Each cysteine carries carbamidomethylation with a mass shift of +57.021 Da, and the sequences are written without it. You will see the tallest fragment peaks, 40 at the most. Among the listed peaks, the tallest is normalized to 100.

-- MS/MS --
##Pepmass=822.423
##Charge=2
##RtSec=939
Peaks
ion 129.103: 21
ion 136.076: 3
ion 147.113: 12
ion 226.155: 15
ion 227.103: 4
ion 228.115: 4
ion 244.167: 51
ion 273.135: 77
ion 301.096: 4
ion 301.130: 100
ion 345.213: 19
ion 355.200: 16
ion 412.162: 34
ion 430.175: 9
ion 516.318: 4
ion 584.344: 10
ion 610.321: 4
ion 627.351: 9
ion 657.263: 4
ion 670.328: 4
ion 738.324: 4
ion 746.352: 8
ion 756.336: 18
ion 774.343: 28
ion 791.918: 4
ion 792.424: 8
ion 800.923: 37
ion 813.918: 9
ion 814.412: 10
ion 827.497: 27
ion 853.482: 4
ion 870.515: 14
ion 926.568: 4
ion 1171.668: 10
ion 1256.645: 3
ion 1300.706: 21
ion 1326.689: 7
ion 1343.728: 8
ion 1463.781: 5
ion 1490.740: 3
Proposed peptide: HYEGSTVPEKK(+43.01)TPK
Conf.: good
Also possible: HYEGSTVPEK(+43.01)KTPK (speculative)
Modified residues: carbamylation on K11
Molecular formula: C72H114N20O24
Intensity explained: 76%
Backbone bonds with an ion: 7 of 13
From protein: Haptoglobin (HP, P00738)
Position in protein: 312-325
Neutral mass: 1642.831 Da
Order not shown by the fragments: H1-Y2, G4-V7, P8-K10
Peak assignments (best match):
129.103,y1-H2O
136.076,Y immonium
147.113,y1
226.155,y2-H2O
227.103,PE internal
244.167,y2
273.135,a2
301.130,b2
345.213,y3
355.200,PEK internal
412.162,b3-H2O
430.175,b3
516.318,y4
627.351,PEKK(+43.01)T internal
657.263,b6-H2O
746.352,a7
756.336,b7-H2O
774.343,b7
813.918,precursor-NH3²⁺
814.412,precursor-NH3²⁺ 13C
853.482,y7-NH3
870.515,y7
1326.689,y12-NH3
1343.728,y12

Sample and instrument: The origin of the sample is Homo sapiens. The sample: material: lung tissue; clinical group: adjacent non-tumor lung; method: label-free LC-MS/MS, Q Exactive, basic reversed-phase fractionation; fraction: bRPLC fraction 01. The digestion used trypsin. Peptide fragmentation: HCD.